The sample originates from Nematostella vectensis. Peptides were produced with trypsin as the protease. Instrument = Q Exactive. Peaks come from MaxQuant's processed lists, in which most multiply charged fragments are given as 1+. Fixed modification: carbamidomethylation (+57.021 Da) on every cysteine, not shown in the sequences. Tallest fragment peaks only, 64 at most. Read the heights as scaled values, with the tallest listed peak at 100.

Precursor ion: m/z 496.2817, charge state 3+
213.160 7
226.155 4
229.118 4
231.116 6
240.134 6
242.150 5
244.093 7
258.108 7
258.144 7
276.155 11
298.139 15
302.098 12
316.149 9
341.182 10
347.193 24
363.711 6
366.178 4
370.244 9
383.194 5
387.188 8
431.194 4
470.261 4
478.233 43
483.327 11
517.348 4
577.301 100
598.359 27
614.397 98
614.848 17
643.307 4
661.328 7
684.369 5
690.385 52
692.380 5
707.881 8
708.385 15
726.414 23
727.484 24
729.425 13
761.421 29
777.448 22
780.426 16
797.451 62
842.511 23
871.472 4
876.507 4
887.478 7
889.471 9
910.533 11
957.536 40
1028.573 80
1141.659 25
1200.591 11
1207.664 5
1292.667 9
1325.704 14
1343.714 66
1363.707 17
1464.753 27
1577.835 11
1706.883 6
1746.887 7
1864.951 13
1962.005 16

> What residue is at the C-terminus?
K, lysine.

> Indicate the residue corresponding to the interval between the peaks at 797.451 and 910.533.
Gap: 113.082 | Match: leucine or isoleucine (L/I) | Residue mass: 113.084

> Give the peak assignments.
276.155 -> y2 +EK, 347.193 -> y3 +A, 478.233 -> y4 +M, 577.301 -> y5 +V, 690.385 -> y6 +I, 761.421 -> y7 +A, 370.244 -> b3 +KQL, 483.327 -> b4 +L, 598.359 -> b5 +D, 726.414 -> b6 +Q, 363.711 -> b6++, 797.451 -> b7 +A, 910.533 -> b8 +I, 258.144 -> y2-H2O, 871.472 -> y8-H2O, 240.134 -> b2-NH3, 780.426 -> b7-NH3, 431.194 -> internal VMAE, 470.261 -> internal QLLD

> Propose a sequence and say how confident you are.
KQLLDQAIVMAEK - very high, 99%

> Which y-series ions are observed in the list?
y2, y3, y4, y5, y6 and y7.